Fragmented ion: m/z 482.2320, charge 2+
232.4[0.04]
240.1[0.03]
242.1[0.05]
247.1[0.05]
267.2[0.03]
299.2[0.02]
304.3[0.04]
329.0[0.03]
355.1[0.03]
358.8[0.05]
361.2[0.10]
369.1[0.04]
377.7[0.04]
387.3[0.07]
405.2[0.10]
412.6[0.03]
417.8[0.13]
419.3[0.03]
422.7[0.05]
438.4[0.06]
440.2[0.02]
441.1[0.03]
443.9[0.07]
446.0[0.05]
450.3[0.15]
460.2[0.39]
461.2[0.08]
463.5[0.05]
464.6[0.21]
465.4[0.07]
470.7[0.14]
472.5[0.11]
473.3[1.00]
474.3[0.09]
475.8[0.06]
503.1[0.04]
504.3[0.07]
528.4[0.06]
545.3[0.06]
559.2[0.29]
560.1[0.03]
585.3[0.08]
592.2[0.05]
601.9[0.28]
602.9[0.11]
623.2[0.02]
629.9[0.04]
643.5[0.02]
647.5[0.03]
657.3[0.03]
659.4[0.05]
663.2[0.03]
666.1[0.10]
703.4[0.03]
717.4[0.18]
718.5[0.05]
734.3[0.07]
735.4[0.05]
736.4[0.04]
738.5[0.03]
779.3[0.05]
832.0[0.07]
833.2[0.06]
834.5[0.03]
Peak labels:
361.2	y3 +EGR
460.2	y4 +V
559.2	y5 +V
717.4	y7 +GT
247.1	b2 +MD
405.2	b4 +GT
504.3	b5 +V
473.3	precursor-H2O 2+
461.2	y4 iso1
560.1	y5 iso1
718.5	y7 iso1
Plausible peptides:
1. MDGTVVEGR | 99%
Monoisotopic mass: 962.4491 Da | Precursor error: +0.3 ppm | Protein's organism: Ceratopteris richardii

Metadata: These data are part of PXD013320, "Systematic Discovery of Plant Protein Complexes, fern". The biological material was derived from Ceratopteris richardii. Experimental condition: run type: fraction series; material: frond extract; extract: native extract, size exclusion chromatography. Protease: trypsin. Measured on Orbitrap Fusion. The fragment scans are low resolution (about ±0.5 m/z).